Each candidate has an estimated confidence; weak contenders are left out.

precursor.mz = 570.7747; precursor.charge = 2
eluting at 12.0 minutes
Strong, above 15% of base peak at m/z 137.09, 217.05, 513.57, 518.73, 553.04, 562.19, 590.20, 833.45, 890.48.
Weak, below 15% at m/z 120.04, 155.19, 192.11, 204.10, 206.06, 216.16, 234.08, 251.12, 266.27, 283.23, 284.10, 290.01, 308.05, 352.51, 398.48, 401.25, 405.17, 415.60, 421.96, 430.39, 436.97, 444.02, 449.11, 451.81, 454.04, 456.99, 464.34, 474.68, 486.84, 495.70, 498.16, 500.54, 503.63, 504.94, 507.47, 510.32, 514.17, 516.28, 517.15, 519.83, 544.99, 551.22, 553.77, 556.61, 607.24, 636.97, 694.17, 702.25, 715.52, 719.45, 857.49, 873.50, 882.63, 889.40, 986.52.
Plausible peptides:
1. NK[Label:13C(6)15N(2)]GNEC[Carbamidomethyl]FQK[Label:13C(6)15N(2)] (prob. 99%)
Modified residues: a heavy SILAC label on K2, carbamidomethylation on C6 and a heavy SILAC label on K9 | Calculated monoisotopic mass: 1139.5364 Da | Share of listed intensity explained: 50% | Cleavages seen: 8 of 8 | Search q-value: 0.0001 | Precursor neutral mass: 1139.535 Da | Residues whose order the peaks leave open: none
Peak labels: 890.48 (y7); 137.09 (y1-H2O); 562.19 (precursor-H2O 2+); 833.45 (y6); 590.20 (y4); 234.08 (b2-NH3); 155.19 (y1); 873.50 (y7-NH3); 120.04 (immonium F); 308.05 (b3); 719.45 (y5); 514.17 (y8 2+); 283.23 (y2); 551.22 (b5); 986.52 (b8); 266.27 (y2-NH3); 430.39 (y3); 405.17 (b4-NH3); 251.12 (b2)

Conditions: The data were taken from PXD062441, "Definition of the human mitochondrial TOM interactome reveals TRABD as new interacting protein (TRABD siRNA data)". Derived from Homo sapiens. Recorded for this sample: strain: HEK293 Flp-In T-REx; material: whole cell lysate; medium: SILAC DMEM high glucose with 10% dialyzed FBS; time: 72 h after siRNA transfection; silac mix: TRABD siRNA versus non-targeting siRNA. Enzymatic digestion was performed using trypsin. The spectra come from Orbitrap Ascend, and fragmentation was by HCD. The fragment scans are low resolution (about ±0.5 m/z).